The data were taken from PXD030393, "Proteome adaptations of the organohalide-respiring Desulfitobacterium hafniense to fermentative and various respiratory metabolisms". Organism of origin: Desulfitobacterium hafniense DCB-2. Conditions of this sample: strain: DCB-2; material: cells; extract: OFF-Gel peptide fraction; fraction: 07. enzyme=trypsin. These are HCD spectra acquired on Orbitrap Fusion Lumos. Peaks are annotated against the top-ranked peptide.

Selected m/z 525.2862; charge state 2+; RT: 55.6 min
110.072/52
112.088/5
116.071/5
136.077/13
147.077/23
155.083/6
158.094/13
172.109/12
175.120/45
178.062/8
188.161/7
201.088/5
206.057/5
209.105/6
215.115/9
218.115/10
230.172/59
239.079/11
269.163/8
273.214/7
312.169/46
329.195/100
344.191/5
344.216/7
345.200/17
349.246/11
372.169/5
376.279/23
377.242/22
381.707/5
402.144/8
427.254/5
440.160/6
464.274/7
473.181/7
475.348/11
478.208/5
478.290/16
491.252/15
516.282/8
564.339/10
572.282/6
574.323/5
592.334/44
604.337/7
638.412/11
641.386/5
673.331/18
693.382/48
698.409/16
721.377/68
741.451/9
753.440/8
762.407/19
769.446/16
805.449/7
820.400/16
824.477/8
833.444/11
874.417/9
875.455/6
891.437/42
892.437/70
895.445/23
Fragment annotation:
175.120  y1 +R
329.195  y3 +PG
572.282  y5 +NE
673.331  y6 +T
377.242  b1 +(tmt)-F
478.290  b2 +T
592.334  b3 +N
721.377  b4 +E
875.455  b6 +PG
158.094  y1-NH3
215.115  y2-NH3
312.169  y3-NH3
574.323  b3-H2O
349.246  a1
564.339  a3
693.382  a4
516.282  p-H2O++
112.088  immonium R-NH3
230.172  cleaved tag
Possible peptides:
#1 (tmt)-FTNEPGR - 90%
PTMs: a TMT 6/10/11-plex tag on the N-terminus
Backbone bonds with an ion: 5 of 6
Neutral mass: 1048.558 Da
Residues whose order the peaks leave open: P5-G6